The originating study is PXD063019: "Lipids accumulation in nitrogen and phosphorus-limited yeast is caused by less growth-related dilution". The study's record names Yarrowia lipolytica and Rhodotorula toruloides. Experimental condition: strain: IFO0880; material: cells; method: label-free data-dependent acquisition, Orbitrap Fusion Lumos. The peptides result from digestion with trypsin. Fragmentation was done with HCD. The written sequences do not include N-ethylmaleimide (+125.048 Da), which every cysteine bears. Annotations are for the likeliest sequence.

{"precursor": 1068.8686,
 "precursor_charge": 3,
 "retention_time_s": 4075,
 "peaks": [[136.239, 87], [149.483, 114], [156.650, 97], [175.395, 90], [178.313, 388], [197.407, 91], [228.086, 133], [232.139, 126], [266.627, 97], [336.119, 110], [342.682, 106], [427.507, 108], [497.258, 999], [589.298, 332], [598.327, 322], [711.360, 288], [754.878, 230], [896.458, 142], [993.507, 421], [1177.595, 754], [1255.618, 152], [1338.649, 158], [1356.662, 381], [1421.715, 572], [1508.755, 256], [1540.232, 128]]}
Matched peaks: 497.258 = y10++, 1177.595 = y12+, 1421.715 = y14+, 993.507 = y10+, 1356.662 = b13+, 589.298 = y12++, 598.327 = y6+, 711.360 = y14++, 1508.755 = y15+, 754.878 = y15++, 1338.649 = b13-H2O+, 1255.618 = b12+, 896.458 = y9+, 232.139 = y2+
Assignment: LTPGHFISATTETPSGVSPFPSPPNSPPTAGR, high
Modifications: none
Backbone bonds with an ion: 9 of 31
Precursor neutral mass: 3203.584 Da
Stretches of unproven order: L1-E12, P14-V17, P19-F20, P21-S22, P24-S26, P27-A30, G31-R32